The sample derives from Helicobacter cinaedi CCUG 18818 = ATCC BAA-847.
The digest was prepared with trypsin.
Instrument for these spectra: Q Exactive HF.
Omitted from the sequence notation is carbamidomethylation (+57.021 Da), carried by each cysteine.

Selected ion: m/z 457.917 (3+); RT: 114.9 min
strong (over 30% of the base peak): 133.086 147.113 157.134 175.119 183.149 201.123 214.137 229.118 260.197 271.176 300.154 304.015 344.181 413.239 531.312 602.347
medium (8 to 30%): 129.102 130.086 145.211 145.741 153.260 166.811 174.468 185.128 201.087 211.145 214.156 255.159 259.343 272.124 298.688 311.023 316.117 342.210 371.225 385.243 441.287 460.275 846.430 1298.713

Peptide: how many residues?
13 residues.

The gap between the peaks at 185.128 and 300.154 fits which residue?
Gap: 115.026 | Match: aspartate (D) | Residue mass: 115.027

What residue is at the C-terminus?
Lysine (K).

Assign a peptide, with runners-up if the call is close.
AIDLIDEAAAELK
Confidence in the match: near certain, 99%

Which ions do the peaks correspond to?
- y1, 147.113
- y2, 260.197
- y4, 460.275
- y5, 531.312
- y6, 602.347
- b2, 185.128
- b3, 300.154
- b4, 413.239
- y1-H2O, 129.102
- y1-NH3, 130.086
- y3-H2O, 371.225
- a2, 157.134
- a4, 385.243
- int(EAA), 272.124